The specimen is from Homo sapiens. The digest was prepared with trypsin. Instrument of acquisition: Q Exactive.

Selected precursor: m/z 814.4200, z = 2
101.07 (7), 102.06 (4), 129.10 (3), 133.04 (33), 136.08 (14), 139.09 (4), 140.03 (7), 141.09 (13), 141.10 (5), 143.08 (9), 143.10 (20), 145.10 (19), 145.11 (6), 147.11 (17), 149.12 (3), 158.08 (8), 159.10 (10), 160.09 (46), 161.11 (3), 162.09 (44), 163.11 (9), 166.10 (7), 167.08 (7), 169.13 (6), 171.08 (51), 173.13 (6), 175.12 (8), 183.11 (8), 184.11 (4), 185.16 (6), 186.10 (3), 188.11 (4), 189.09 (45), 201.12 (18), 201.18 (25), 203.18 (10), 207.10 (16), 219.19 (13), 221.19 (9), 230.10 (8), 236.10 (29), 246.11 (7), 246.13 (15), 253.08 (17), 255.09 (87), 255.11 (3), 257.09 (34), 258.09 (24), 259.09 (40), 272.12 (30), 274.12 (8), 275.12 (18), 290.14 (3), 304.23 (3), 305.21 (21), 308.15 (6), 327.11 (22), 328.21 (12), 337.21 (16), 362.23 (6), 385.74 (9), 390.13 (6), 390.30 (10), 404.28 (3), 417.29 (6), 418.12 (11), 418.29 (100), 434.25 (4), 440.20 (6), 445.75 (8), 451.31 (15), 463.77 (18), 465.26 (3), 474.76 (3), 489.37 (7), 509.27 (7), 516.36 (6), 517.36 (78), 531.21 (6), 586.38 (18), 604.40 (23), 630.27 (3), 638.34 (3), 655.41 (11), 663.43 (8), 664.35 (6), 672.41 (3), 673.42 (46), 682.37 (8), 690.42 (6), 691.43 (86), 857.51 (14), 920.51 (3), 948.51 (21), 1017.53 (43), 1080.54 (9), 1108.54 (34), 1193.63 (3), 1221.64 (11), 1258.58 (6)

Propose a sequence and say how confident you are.
(itraq8)-LVSSPC(cam)C(cam)IVTST
Certainty: 99%

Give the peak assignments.
102.06 -> y1-H2O, 133.04 -> imm C(cam), 189.09 -> y2-H2O, 207.10 -> y2, 272.12 -> internal SSP, 290.14 -> y3-H2O, 305.21 -> cleaved tag, 308.15 -> y3, 390.30 -> a1, 418.12 -> internal PC(cam)C(cam), 418.29 -> b1, 489.37 -> a2, 517.36 -> b2, 531.21 -> internal PC(cam)C(cam)I, 586.38 -> b3-H2O, 604.40 -> b3, 630.27 -> internal PC(cam)C(cam)IV, 663.43 -> a4, 673.42 -> b4-H2O, 691.43 -> b4, 948.51 -> b6, 1080.54 -> a7, 1108.54 -> b7, 1193.63 -> a8, 1221.64 -> b8

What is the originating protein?
Heat shock protein HSP 90-beta (HSP90AB1, P08238), residues 584 to 595; number of other genes with the same peptide: 1.

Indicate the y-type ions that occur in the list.
y2 and y3.